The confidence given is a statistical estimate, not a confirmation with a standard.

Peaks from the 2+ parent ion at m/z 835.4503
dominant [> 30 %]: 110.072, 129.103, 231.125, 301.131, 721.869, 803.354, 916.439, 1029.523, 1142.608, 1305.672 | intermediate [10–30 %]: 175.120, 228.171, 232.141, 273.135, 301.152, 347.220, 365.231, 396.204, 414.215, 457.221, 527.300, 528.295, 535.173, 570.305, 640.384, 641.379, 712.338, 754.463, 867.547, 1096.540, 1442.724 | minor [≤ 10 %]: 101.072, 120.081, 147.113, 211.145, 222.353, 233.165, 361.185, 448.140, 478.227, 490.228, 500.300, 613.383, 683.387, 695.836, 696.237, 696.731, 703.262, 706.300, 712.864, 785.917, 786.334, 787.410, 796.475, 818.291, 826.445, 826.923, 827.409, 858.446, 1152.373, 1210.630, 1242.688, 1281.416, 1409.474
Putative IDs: {"VKHYLILPSEEEGR": "99%"}
Mods: none
Cleavages seen: 12 of 13
From protein: Growth factor receptor-bound protein 7 (GRB7, Q14451)
Species: Homo sapiens
Neutral mass: 1668.886 Da
Explained peaks: 175.120: y1; 232.141: y2; 361.185: y3; 490.228: y4; 706.300: y6; 803.354: y7; 916.439: y8; 1029.523: y9; 1142.608: y10; 1305.672: y11; 1442.724: y12; 721.869: y12 2+; 785.917: y13 2+; 228.171: b2; 365.231: b3; 528.295: b4; 641.379: b5; 754.463: b6; 867.547: b7; 786.334: y7-NH3; 712.864: y12-H2O 2+; 211.145: b2-NH3; 347.220: b3-H2O; 500.300: a4; 613.383: a5; 826.445: p-H2O 2+; 273.135: internal HY-CO; 301.131: internal HY; 414.215: internal HYL; 527.300: internal HYLI; 110.072: imm(H)

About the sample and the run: The biological material was derived from Homo sapiens. Sample conditions: material: bladder tissue; method: LC-MS/MS, Q Exactive HF. The proteins had been digested by trypsin. Fragmentation by HCD.